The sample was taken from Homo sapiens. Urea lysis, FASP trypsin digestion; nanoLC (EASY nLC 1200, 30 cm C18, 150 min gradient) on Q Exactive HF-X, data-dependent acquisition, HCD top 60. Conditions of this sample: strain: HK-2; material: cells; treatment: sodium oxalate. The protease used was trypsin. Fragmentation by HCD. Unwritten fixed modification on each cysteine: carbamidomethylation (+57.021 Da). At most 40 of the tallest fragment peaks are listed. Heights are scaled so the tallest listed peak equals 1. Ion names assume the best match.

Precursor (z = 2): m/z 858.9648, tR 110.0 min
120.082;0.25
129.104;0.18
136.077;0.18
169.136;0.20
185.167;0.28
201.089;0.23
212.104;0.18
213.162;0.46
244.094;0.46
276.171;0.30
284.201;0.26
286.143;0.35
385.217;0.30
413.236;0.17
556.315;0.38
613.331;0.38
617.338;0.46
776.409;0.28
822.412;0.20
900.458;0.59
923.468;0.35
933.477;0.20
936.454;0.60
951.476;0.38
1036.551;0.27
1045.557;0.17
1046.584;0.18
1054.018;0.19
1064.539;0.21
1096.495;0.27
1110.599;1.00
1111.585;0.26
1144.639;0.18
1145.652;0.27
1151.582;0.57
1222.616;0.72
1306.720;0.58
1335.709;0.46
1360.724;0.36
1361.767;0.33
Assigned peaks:
- 556.315: y6
- 613.331: y7
- 776.409: y8
- 923.468: y9
- 1036.551: y10
- 1360.724: y13
- 244.094: b3
- 129.104: y1-H2O
- 120.082: imm. F
- 136.077: imm. Y
Possible identities: {"GADLPNLLFYGPPGTGK": "90%"}
Modified residues: none
Mass error: +15.6 ppm
Explained intensity: 23%
Cleavages seen: 7 of 16
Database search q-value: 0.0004
Organism: Homo sapiens
Neutral mass: 1715.915 Da
Peptide ends: one end was not made by the enzyme